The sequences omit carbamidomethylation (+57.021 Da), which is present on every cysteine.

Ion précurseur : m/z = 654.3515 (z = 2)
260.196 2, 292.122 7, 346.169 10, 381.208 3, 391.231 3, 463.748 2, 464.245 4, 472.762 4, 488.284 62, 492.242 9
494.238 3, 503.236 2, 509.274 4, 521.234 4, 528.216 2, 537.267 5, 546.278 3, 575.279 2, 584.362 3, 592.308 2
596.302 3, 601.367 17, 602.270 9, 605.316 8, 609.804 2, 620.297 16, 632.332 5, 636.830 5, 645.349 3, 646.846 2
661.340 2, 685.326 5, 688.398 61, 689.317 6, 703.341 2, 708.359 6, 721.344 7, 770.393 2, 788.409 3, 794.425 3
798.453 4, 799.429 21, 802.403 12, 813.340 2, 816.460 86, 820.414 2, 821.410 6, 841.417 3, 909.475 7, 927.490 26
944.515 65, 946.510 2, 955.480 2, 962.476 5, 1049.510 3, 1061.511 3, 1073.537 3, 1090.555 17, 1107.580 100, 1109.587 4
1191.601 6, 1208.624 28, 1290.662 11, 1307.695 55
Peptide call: VTYQQSLPMLK [high]
PTMs: none | Chemical formula: C59H98N14O17S | Monoisotopic mass: 1306.6955 Da | Explained intensity: 81% | Backbone bonds with an ion: 9 of 10 | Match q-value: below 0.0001 | Taxon: Periconia digitata | Neutral mass: 1306.688 Da | Stretches of unproven order: L10-K11
Annotation: 260.196 y2 | 391.231 y3 | 488.284 y4 | 601.367 y5 | 688.398 y6 | 816.460 y7 | 944.515 y8 | 472.762 y8++ | 1107.580 y9 | 1208.624 y10 | 492.242 b4 | 620.297 b5 | 820.414 b7 | 798.453 y7-H2O | 799.429 y7-NH3 | 927.490 y8-NH3 | 463.748 y8-H2O++ | 464.245 y8-NH3++ | 1090.555 y9-NH3 | 1191.601 y10-NH3 | 596.302 y10-NH3++ | 346.169 b3-H2O | 689.317 b6-H2O | 802.403 b7-H2O | 592.308 a5 | 645.349 parent-H2O++ | 1307.695 parent | 521.234 int(TYQQ)

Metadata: Sample origin: Periconia digitata. Sample conditions: strain: Y3 (CNCM I-4278); material: mycelium. Enzymatic digestion was performed using trypsin. Recorded on timsTOF Pro.